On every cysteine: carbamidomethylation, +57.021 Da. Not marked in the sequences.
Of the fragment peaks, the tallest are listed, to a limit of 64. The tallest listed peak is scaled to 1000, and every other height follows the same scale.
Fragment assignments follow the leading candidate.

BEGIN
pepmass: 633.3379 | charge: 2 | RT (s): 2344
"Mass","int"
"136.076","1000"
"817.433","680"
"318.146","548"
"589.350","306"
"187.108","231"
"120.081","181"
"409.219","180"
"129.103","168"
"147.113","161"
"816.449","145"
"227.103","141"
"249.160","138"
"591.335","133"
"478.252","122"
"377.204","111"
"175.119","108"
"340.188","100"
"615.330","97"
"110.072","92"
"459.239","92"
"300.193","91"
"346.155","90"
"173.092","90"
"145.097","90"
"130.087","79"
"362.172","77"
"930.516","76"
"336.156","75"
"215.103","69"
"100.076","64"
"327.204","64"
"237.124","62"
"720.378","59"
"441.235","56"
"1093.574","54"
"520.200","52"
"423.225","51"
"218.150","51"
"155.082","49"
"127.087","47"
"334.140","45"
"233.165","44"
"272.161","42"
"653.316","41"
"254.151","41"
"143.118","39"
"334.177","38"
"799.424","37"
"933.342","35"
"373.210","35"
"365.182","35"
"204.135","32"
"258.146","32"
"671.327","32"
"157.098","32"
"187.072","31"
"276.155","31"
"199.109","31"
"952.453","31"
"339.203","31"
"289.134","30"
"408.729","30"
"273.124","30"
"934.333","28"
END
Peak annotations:
129.103: y1-H2O
130.087: y1-NH3
136.076: Imm-Y
145.097: a2
147.113: y1
155.082: b2-H2O
173.092: b2
199.109: int(PQ[Deamidated]-CO)
227.103: int(PQ[Deamidated])
258.146: y2-H2O
276.155: y2
318.146: b3-H2O
336.156: b3
340.188: int(LPQ[Deamidated])
377.204: y3
409.219: y7^2
441.235: int(PQ[Deamidated]LT)
478.252: y4
591.335: y5
671.327: int(PQ[Deamidated]LTTE)
720.378: y6
799.424: y7-H2O
817.433: y7
930.516: y8
1093.574: y9
Likeliest peptide: ATYLPQ[Deamidated]LTTEK (0.99)
Modified residues: deamidation on Q6; Precursor error: +4.9 ppm; Explained intensity: 60%; Source protein: Short/branched chain specific acyl-CoA dehydrogenase, mitochondrial (ACADSB, P45954); Taxon: Homo sapiens; Measured neutral mass: 1264.661 Da; Residues the ladder does not order: A1-T2

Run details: The sample was obtained from Homo sapiens. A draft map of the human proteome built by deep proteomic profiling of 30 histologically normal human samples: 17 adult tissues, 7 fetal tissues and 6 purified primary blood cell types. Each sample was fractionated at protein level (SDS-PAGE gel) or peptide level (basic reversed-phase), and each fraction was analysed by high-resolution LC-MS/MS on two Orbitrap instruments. Sample conditions: clinical group: histologically normal; time: adult; material: kidney; extract: basic reversed-phase peptide fractionation; method: basic reversed-phase fractionation, LTQ Orbitrap Velos; fraction: 23. Digestion: trypsin. The spectra were recorded with HCD fragmentation.